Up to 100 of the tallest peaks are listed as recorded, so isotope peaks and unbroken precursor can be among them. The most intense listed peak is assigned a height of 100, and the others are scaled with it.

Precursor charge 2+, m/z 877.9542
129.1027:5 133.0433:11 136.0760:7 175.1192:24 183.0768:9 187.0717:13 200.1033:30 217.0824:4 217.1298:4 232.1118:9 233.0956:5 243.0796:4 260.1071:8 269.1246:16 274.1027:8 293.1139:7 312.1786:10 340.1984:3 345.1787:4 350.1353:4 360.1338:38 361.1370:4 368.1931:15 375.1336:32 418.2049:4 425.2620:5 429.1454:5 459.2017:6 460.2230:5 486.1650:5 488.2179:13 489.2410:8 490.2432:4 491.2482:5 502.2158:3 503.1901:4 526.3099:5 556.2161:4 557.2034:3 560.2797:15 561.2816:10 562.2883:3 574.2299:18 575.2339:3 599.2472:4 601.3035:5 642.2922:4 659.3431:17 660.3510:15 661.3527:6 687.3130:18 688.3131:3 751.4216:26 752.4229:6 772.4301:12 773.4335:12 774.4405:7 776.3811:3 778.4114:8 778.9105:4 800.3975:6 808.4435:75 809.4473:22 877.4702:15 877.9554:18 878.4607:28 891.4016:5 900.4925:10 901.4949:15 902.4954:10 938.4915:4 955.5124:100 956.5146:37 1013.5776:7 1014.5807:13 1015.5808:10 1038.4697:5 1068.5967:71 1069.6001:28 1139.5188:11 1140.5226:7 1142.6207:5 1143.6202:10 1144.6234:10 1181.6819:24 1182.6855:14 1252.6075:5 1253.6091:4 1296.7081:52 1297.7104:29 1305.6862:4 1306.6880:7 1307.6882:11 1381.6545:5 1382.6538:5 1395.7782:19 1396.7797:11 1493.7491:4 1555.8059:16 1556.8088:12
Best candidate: AQC(+57.02)VDIIFGPQTLHR
Est. probability: 99%
Precursor mass error: +0.3 ppm
Matched intensity: 67%
Bonds covered: 12 of 14
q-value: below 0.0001
Protein's organism: Photorhabdus laumondii
Neutral mass: 1753.894 Da
Order not fixed by the main ion series: A1-Q2, P10-Q11
Interpreted peaks:
133.04 imm(C(cam))
175.12 y1
183.08 b2-NH3
200.10 b2
232.11 int. C(+57.02)V-CO
260.11 int. C(+57.02)V
312.18 y2
360.13 b3
361.14 b3+i
375.13 int. C(+57.02)VD
425.26 y3
459.20 b4
488.22 int. C(+57.02)VDI
503.19 int. QC(+57.02)VD
526.31 y4
556.22 b5-H2O
557.20 b5-NH3
574.23 b5
575.23 b5+i
687.31 b6
688.31 b6+i
751.42 y6
752.42 y6+i
778.41 y13^2
778.91 y13^2+i
800.40 b7
808.44 y7
809.45 y7+i
877.96 p^2
878.46 p^2+i
938.49 y8-NH3
955.51 y8
956.51 y8+i
1068.60 y9
1069.60 y9+i
1181.68 y10
1182.69 y10+i
1296.71 y11
1297.71 y11+i
1395.78 y12
1396.78 y12+i
1555.81 y13
1556.81 y13+i
Probable co-eluting peptide: EMGEYELQIVAAQDR [z=2] - y3 418.20, y4 489.24, y5 560.28, y6 659.34, y7 772.43, y8 900.49, y9 1013.58, y10 1142.62, y11 1305.69

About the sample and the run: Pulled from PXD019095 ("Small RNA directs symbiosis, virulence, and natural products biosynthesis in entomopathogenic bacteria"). The sample was sourced from Photorhabdus laumondii. The study examines how the Hfq-dependent small RNA ArcZ controls specialized metabolite production in entomopathogenic bacteria by base-pairing with the mRNA of the repressor HexA. Label-free proteomics of bacterial cell pellets was used alongside transcriptomics to describe the regulon. Proteolysis was carried out with trypsin. Recorded on Q Exactive.